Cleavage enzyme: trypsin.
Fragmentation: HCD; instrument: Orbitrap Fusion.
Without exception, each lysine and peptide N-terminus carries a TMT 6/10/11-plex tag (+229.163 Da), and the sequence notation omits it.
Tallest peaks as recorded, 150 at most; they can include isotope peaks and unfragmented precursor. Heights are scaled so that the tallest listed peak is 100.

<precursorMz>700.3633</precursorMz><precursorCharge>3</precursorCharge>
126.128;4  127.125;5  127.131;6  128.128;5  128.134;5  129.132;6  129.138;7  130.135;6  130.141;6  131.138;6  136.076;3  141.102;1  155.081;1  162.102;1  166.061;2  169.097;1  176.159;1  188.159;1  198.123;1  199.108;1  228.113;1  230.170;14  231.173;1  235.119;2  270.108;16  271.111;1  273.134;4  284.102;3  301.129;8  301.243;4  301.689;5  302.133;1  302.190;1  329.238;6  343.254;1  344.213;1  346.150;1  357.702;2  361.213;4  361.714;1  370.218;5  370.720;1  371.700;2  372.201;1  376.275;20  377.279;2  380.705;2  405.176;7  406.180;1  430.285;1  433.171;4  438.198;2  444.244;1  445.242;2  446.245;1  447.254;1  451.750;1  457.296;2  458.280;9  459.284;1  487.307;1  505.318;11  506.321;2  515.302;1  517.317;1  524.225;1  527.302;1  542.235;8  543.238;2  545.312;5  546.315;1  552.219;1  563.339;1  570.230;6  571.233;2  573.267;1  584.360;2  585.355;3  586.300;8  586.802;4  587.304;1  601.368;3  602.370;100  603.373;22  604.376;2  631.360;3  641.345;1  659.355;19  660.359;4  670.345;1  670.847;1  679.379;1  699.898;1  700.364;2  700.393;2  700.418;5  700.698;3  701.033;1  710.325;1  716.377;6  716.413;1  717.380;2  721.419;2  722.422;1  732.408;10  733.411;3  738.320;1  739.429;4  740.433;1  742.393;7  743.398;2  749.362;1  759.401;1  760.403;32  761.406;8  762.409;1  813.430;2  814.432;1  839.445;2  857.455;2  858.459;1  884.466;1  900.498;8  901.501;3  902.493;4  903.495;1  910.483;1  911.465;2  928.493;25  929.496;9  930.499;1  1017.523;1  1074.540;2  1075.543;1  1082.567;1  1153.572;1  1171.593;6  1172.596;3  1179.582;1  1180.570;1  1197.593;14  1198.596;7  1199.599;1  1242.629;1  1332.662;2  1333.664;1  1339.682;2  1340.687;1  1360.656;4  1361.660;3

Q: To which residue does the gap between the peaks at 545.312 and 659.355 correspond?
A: Subtraction gives 114.043, which matches the residue mass of asparagine (N) (114.043).

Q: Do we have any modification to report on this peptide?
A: No modifications to list.

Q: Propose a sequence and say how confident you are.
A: VESNTPAPGDYHPEK - secure, 99%

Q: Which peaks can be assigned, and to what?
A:
| m/z | ion |
|---|---|
| 602.370 | y3 |
| 760.403 | b5 |
| 928.493 | b7 |
| 603.373 | y3 iso1 |
| 376.275 | y1 |
| 659.355 | b4 |
| 270.108 | internal PGD |
| 1197.593 | b10 |
| 230.170 | whole tag |
| 505.318 | y2 |
| 732.408 | a5 |
| 929.496 | b7 iso1 |
| 458.280 | b2 |
| 761.406 | b5 iso1 |
| 900.498 | a7 |
| 301.129 | internal YH |
| 586.300 | y8^2 |
| 742.393 | b5-H2O |
| 1198.596 | b10 iso1 |
| 129.138 | reporter ion |
| 570.230 | internal PGDYH |
| 127.131 | reporter ion |
| 129.132 | reporter ion |
| 130.141 | reporter ion |
| 130.135 | reporter ion |
| 329.238 | b1 |
| 1171.593 | y8 |
| 131.138 | reporter ion |
| 128.134 | reporter ion |
| 370.218 | y4^2 |
| 128.128 | reporter ion |
| 301.689 | y3^2 |
| 545.312 | b3 |
| 127.125 | reporter ion |
| 126.128 | reporter ion |
| 739.429 | y4 |
| 1360.656 | b11 |
| 586.802 | y8^2 iso1 |
| 273.134 | internal YH-CO |
| 660.359 | b4 iso1 |
| 361.213 | y4-H2O^2 |
| 433.171 | internal PGDY |
| 902.493 | y5 |
| 301.243 | a1 |
| 136.076 | immonium Y |
| 901.501 | a7 iso1 |
| 631.360 | a4 |
| 1172.596 | y8 iso1 |
| 700.698 | prec^3 iso1 |
| 733.411 | a5 iso1 |
| 1361.660 | b11 iso1 |
| 438.198 | internal PAPGD |
| 721.419 | y4-H2O |
| 377.279 | y1 iso1 |
| 857.455 | b6 |
| 584.360 | y3-H2O |
| 839.445 | b6-H2O |
| 700.364 | prec^3 |
| 604.376 | y3 iso2 |
| 506.321 | y2 iso1 |
| 743.398 | b5-H2O iso1 |
| 1074.540 | y7 |
| 1332.662 | a11 |
| 235.119 | internal HP |
| 571.233 | internal PGDYH iso1 |
| 1339.682 | y10 |
| 911.465 | b7-NH3 |
| 430.285 | a2 |
| 370.720 | y4^2 iso1 |
| 271.111 | internal PGD iso1 |
| 641.345 | b4-H2O |
| 670.345 | y10^2 |
| 910.483 | b7-H2O |
| 1180.570 | b10-NH3 |
| 903.495 | y5 iso1 |
| 169.097 | internal PA |
| 1199.599 | b10 iso2 |
| 527.302 | b3-H2O |
| 459.284 | b2 iso1 |
| 1333.664 | a11 iso1 |
| 451.750 | y5^2 |
| 740.433 | y4 iso1 |
| 930.499 | b7 iso2 |
| 487.307 | y2-H2O |
| 302.190 | y3^2 iso1 |
| 302.133 | internal YH iso1 |
| 361.714 | y4-H2O^2 iso1 |
| 1075.543 | y7 iso1 |
| 1179.582 | b10-H2O |
| 546.315 | b3 iso1 |
| 141.102 | internal PA-CO |
| 1082.567 | b9 |
| 749.362 | b12^2 |
| 1340.687 | y10 iso1 |
| 1242.629 | y9 |
| 762.409 | b5 iso2 |
| 155.081 | internal PG |
| 701.033 | prec^3 iso2 |
| 231.173 | whole tag iso1 |
| 1017.523 | y6 |
| 199.108 | internal TP |
| 517.317 | a3 |
| 1153.572 | y8-H2O |
| 670.847 | y10^2 iso1 |
| 722.422 | y4-H2O iso1 |
| 587.304 | y8^2 iso2 |
| 858.459 | b6 iso1 |